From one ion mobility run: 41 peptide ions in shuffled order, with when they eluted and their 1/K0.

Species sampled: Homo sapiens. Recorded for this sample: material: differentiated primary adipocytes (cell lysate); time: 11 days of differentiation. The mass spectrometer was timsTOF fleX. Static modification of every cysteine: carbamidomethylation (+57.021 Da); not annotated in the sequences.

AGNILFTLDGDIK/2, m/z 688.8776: 59.7 min, 1/K0 0.950
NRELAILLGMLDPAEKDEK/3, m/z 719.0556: 73.3 min, 1/K0 0.990
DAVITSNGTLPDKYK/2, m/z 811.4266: 17.8 min, 1/K0 1.059
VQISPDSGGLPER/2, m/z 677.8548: 18.3 min, 1/K0 0.929
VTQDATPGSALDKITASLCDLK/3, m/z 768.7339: 62.5 min, 1/K0 0.895
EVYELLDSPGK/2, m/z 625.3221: 32.2 min, 1/K0 0.898
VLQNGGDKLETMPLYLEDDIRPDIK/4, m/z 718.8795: 54.2 min, 1/K0 0.933
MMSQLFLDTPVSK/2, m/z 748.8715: 50.2 min, 1/K0 1.001
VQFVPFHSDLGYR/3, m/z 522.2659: 41.1 min, 1/K0 0.822
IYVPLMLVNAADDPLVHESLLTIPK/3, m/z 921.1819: 79.7 min, 1/K0 1.129
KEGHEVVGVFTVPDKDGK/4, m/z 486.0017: 17.7 min, 1/K0 0.812
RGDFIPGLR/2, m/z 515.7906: 26.2 min, 1/K0 0.844
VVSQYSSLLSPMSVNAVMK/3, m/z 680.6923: 58.9 min, 1/K0 0.929
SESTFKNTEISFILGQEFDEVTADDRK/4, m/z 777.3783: 70.8 min, 1/K0 0.944
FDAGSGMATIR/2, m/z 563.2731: 22.0 min, 1/K0 0.854
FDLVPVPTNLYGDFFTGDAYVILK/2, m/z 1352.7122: 80.3 min, 1/K0 1.364
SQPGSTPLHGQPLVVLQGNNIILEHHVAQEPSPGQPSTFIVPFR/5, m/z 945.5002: 61.0 min, 1/K0 1.086
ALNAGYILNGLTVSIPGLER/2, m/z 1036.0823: 79.2 min, 1/K0 1.274
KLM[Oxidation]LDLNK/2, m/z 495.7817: 14.8 min, 1/K0 0.810
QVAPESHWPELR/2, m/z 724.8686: 26.6 min, 1/K0 1.015
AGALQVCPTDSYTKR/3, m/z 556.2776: 13.5 min, 1/K0 0.784
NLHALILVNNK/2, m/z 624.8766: 27.7 min, 1/K0 0.929
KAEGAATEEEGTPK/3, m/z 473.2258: 4.2 min, 1/K0 0.757
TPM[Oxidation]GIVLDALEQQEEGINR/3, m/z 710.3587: 59.4 min, 1/K0 0.897
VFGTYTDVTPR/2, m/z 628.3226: 25.1 min, 1/K0 0.946
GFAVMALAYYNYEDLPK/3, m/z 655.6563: 76.9 min, 1/K0 0.897
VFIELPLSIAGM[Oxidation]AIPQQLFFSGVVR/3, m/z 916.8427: 80.5 min, 1/K0 0.993
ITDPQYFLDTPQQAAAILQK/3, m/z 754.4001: 63.4 min, 1/K0 0.939
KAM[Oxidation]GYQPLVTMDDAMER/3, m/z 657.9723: 36.9 min, 1/K0 0.833
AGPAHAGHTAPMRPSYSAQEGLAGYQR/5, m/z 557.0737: 13.4 min, 1/K0 0.867
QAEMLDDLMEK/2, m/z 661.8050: 42.1 min, 1/K0 0.924
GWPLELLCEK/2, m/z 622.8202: 65.0 min, 1/K0 0.883
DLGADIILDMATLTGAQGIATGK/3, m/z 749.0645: 80.8 min, 1/K0 0.977
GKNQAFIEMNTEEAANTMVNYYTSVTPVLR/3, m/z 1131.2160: 76.0 min, 1/K0 1.058
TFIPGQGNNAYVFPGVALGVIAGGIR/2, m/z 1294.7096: 79.7 min, 1/K0 1.308
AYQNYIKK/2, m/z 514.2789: 6.2 min, 1/K0 0.834
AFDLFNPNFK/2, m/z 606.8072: 56.8 min, 1/K0 0.883
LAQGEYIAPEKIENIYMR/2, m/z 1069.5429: 44.0 min, 1/K0 1.202
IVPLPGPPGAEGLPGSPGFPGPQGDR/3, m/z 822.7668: 52.1 min, 1/K0 0.916
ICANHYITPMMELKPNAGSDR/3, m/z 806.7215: 33.8 min, 1/K0 0.988
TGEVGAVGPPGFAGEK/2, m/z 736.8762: 24.4 min, 1/K0 0.979